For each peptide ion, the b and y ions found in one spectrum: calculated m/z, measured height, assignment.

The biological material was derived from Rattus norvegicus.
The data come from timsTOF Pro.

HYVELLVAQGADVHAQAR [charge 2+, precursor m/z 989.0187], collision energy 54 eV
246.156 74 y2
301.130 85 b2
400.198 91 b3
445.252 77 y4
529.241 8 b4
582.311 69 y5
642.325 50 b5
681.379 59 y6
755.409 100 b6
796.406 45 y7
854.477 78 b7
867.443 56 y8
924.465 28 y9
925.514 59 b8
1052.523 25 y10
1123.560 29 y11
1222.629 41 y12
1335.713 40 y13
1448.797 9 y14
1577.839 45 y15

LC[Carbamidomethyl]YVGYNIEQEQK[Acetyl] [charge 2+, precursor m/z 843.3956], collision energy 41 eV
274.122 79 b2
317.182 44 y2
437.185 63 b3
446.225 43 y3
536.254 46 b4
574.283 57 y4
593.275 5 b5
703.326 60 y5
756.339 45 b6
816.410 42 y6
870.381 42 b7
930.453 48 y7
983.466 100 b8
1093.516 26 y8
1112.508 22 b9
1150.537 21 y9
1240.567 32 b10
1249.606 28 y10
1369.609 6 b11
1412.669 21 y11
1497.668 5 b12

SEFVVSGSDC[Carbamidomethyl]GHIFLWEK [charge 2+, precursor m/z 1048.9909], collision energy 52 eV
364.150 89 b3
462.235 86 y3
463.219 73 b4
562.287 93 b5
575.319 100 y4
649.319 47 b6
722.387 69 y5
793.373 76 b8
1029.552 66 y8
1189.582 30 y9
1304.609 73 y10
1448.663 70 y12
1535.695 74 y13

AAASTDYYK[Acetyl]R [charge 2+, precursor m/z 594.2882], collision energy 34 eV
214.119 10 b3
301.151 15 b4
345.224 21 y2
402.198 6 b5
508.288 60 y3
517.225 5 b6
671.351 79 y4
680.289 2 b7
786.378 100 y5
843.352 1 b8
887.426 97 y6
974.458 91 y7
1013.457 1 b9
1045.495 58 y8
1116.532 9 y9

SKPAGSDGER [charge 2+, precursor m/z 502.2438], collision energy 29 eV
361.183 73 y3
441.246 8 b5
476.210 40 y4
563.242 53 y5
620.263 45 y6
691.301 24 y7
788.353 100 y8

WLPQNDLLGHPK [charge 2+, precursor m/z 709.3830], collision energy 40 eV
244.166 100 y2
300.171 25 b2
381.224 41 y3
397.223 29 b3
438.246 40 y4
551.330 27 y5
664.414 51 y6
779.441 26 y7
893.484 33 y8
1021.543 25 y9
1118.595 40 y10
1174.600 18 b10